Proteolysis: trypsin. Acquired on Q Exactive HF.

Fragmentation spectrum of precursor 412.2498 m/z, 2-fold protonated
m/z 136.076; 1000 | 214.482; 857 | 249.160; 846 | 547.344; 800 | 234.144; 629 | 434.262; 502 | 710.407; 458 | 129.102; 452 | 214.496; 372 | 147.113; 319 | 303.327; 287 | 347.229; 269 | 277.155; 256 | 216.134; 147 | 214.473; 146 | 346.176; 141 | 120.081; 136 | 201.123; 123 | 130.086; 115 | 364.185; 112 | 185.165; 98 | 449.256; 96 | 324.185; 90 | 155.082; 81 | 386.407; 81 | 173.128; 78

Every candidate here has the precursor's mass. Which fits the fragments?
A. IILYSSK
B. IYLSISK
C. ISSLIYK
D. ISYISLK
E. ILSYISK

B
Looking at matched b and y ions, we get 3 for A, 7 for B, 3 for C, 5 for D and 4 for E.

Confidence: confident, 99%
Fragment assignments:
129.102: y1-H2O
130.086: y1-NH3
136.076: imm(Y)
147.113: y1
173.128: int LS-CO
201.123: int LS
216.134: y2-H2O
234.144: y2
249.160: a2
277.155: b2
346.176: int YLS-H2O
347.229: y3
364.185: int YLS
434.262: y4
547.344: y5
710.407: y6